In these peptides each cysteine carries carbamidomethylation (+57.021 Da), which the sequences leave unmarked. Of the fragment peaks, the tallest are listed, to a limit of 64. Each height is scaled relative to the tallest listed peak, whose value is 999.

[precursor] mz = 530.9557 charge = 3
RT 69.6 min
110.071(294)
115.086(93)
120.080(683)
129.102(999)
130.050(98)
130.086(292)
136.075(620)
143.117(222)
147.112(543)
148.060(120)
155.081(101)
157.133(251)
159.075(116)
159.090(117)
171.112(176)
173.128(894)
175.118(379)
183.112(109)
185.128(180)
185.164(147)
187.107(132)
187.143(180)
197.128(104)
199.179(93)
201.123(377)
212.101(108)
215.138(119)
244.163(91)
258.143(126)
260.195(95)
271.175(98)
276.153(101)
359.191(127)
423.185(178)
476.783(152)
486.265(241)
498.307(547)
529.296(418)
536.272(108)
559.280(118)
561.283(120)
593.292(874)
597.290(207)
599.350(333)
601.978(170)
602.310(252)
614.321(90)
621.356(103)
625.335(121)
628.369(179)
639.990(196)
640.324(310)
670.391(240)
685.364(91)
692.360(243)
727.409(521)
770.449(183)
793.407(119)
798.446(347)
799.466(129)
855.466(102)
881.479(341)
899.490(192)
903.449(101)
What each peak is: 129.102 y1-H2O; 593.292 y5; 147.112 y1; 727.409 b7; 529.296 y5-CH4SO; 798.446 b8; 881.479 b9-H2O; 599.350 b5; 130.086 y1-NH3; 692.360 y6; 486.265 b4; 670.391 b6; 899.490 b9; 770.449 a8; 423.185 y3; 359.191 y3-CH4SO; 258.143 y2-H2O; 793.407 y7; 212.101 y3²⁺; 536.272 y4; 903.449 y9-H2O; 276.153 y2
Interpretation: SRLELAGATVGIM[Oxidation]EK - 0.99
Modifications: oxidation on M13; Molecular formula: C67H119N19O23S; Calculated monoisotopic mass: 1589.8447 Da; Mass error: +0.4 ppm; Intensity explained: 43%; Observed mass: 1589.845 Da

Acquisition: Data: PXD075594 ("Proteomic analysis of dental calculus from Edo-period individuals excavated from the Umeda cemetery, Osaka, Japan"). Digestion of the proteins employed trypsin. Spectra were acquired by HCD fragmentation; the instrument was Q Exactive Plus.